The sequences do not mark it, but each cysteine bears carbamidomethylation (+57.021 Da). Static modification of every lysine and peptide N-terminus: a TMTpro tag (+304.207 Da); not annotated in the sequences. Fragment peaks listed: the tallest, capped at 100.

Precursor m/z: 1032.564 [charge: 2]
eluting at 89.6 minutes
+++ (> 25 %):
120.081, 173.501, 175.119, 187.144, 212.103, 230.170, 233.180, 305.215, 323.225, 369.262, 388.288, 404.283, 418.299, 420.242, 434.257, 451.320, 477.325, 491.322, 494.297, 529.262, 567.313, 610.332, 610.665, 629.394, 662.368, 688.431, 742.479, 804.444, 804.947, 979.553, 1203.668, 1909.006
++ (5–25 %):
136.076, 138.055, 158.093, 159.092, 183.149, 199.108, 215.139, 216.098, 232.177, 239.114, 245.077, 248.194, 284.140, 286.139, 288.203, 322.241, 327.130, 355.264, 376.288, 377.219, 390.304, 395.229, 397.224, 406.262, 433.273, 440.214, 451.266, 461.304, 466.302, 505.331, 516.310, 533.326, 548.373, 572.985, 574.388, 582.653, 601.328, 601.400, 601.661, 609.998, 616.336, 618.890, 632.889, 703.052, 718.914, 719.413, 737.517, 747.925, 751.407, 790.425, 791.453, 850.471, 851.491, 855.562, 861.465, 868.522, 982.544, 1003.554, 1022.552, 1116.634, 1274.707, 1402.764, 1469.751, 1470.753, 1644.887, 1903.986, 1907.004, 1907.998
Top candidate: DIEQASLAAVSQSLATR (very likely)
Mods: only the fixed ones
Elemental formula: C81[13C]7H151N23[15N]2O31
Monoisotopic mass: 2063.1183 Da
Cleavages seen: 8 of 16
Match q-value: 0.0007
Measured neutral mass: 2063.113 Da
Residues the ladder does not order: A8-T16
Fragment matches: y1-NH3 at 158.093 | y1 at 175.119 | intact tag at 305.215 | b1 at 420.242 | a2 at 505.331 | b2 at 533.326 | b3 at 662.368 | b4 at 790.425 | b5 at 861.465 | y10 at 1003.554 | y11 at 1116.634 | y13 at 1274.707 | y14 at 1402.764 | y16 at 1644.887

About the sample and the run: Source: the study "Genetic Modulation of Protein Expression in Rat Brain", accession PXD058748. Organism of origin: Rattus norvegicus. Sample details: material: whole brain. For digestion, trypsin was used. Precursors were fragmented using HCD; instrument: Orbitrap Fusion.